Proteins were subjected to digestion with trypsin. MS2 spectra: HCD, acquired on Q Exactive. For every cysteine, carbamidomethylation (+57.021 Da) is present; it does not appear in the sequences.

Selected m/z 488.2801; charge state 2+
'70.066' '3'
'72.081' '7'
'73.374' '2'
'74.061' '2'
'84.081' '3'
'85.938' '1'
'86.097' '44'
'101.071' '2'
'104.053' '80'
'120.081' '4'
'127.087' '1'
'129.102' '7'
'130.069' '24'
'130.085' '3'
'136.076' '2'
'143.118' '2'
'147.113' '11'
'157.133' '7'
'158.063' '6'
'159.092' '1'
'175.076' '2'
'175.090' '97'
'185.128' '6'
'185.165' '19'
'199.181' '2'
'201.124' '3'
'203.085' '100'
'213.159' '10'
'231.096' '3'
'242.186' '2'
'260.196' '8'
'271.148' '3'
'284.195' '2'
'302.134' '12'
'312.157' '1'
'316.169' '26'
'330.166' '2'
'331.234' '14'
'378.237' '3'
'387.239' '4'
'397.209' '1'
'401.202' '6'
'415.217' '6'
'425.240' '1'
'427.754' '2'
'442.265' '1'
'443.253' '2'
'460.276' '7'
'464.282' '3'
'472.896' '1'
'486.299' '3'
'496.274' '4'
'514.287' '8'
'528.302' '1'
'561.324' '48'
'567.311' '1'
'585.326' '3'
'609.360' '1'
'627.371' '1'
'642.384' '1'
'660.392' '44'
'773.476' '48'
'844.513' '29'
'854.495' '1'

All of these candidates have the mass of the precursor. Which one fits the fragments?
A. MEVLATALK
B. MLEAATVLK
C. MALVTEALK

Choose C, MALVTEALK. The matched b and y ions number 4 for A, 3 for B and 11 for C.

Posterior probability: 0.99
Peak labels: {"immonium V": 72.081, "immonium T": 74.061, "immonium K-NH3": 84.081, "immonium L/I": 86.097, "immonium M": 104.053, "y1-H2O": 129.102, "y1-NH3": 130.085, "y1": 147.113, "internal-AL-CO": 157.133, "a2": 175.090, "internal-AL": 185.128, "internal-LV-CO": 185.165, "internal-VT": 201.124, "b2": 203.085, "internal-LV": 213.159, "internal-TE": 231.096, "y2-H2O": 242.186, "y2": 260.196, "internal-ALV": 284.195, "internal-TEA": 302.134, "internal-VTE-H2O": 312.157, "b3": 316.169, "internal-VTE": 330.166, "y3": 331.234, "y7-H2O++": 378.237, "y7++": 387.239, "internal-VTEA": 401.202, "internal-TEAL": 415.217, "y4-H2O": 442.265, "y4-NH3": 443.253, "y4": 460.276, "y5": 561.324, "y6-H2O": 642.384, "y6": 660.392, "y7": 773.476, "y8": 844.513}